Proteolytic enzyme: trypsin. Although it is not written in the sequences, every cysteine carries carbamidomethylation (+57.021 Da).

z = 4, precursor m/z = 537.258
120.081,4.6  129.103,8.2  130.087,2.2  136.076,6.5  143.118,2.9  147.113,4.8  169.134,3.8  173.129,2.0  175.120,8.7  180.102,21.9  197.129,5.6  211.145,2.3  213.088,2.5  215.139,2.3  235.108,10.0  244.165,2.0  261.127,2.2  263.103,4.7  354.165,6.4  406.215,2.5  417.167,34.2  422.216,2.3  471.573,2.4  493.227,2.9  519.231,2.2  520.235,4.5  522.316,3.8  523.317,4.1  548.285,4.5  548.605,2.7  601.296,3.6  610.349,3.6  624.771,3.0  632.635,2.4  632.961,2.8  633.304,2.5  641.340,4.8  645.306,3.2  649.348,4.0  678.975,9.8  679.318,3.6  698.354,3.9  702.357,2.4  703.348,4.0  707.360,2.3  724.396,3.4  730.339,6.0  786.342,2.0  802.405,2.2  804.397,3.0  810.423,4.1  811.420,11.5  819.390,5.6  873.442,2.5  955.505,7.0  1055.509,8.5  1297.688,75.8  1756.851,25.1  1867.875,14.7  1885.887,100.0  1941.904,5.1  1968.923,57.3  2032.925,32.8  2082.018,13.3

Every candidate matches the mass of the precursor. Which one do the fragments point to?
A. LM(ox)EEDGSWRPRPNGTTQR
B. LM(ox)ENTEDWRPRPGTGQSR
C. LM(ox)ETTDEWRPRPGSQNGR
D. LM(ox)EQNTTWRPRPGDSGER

Final answer: B, LM(ox)ENTEDWRPRPGTGQSR. b and y ion matches: 5 for A, 11 for B, 5 for C and 6 for D.

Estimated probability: 99%
Matched peaks: 175.120 (y1); 548.285 (y5); 702.357 (y7); 955.505 (y9); 1297.688 (y11); 649.348 (y11^2); 471.573 (y12^3); 1756.851 (y15); 1885.887 (y16); 2032.925 (y17); 261.127 (b2); 698.354 (y12-NH3^2); 1968.923 (y17-CH4SO); 197.129 (b2-CH4SO)